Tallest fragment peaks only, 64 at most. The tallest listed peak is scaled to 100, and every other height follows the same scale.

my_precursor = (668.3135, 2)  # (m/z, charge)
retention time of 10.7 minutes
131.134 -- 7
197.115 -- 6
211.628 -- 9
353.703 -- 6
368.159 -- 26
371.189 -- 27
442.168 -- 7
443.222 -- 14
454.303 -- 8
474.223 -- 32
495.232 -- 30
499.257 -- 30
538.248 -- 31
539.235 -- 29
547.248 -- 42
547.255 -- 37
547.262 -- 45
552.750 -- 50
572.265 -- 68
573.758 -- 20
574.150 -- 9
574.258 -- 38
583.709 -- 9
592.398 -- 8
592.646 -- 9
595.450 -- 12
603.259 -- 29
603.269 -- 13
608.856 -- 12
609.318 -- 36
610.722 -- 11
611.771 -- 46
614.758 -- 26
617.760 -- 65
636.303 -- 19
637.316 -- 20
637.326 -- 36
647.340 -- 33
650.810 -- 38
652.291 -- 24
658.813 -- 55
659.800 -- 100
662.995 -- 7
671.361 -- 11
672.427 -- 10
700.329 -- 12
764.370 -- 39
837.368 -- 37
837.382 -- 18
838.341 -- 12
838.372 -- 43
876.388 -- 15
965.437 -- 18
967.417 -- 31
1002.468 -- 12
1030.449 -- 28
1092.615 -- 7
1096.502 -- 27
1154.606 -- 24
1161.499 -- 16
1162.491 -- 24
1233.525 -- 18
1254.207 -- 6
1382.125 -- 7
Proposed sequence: IEQQHQEHMR
Certainty: 0.99
PTMs: none | Chemical formula: C54H86N20O18S | Intensity explained: 35% | Bond coverage: 8 of 9 | Protein match: Uncharacterized protein (NEF87_003829, A0ABY6HVL2) | Residues: 494-503 | Stretches of unproven order: H8-M9
Ions assigned:
443.222 y3
572.265 y4
700.329 y5
837.382 y6
965.437 y7
547.248 y8++
611.771 y9++
371.189 b3
499.257 b4
636.303 b5
764.370 b6
1161.499 b9
474.223 y7-H2O++
538.248 y8-H2O++
603.259 y9-NH3++
876.388 b7-NH3
659.800 precursor-NH3++

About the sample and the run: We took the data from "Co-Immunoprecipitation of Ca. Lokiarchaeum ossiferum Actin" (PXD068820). Sample organism: Candidatus Lokiarchaeum ossiferum. Sample conditions: material: formaldehyde-crosslinked cell lysate; treatment: anti-Lokiactin antibody pull-down; extract: immunoprecipitation, on-bead digest. The peptides result from digestion with trypsin. Instrument used: timsTOF HT.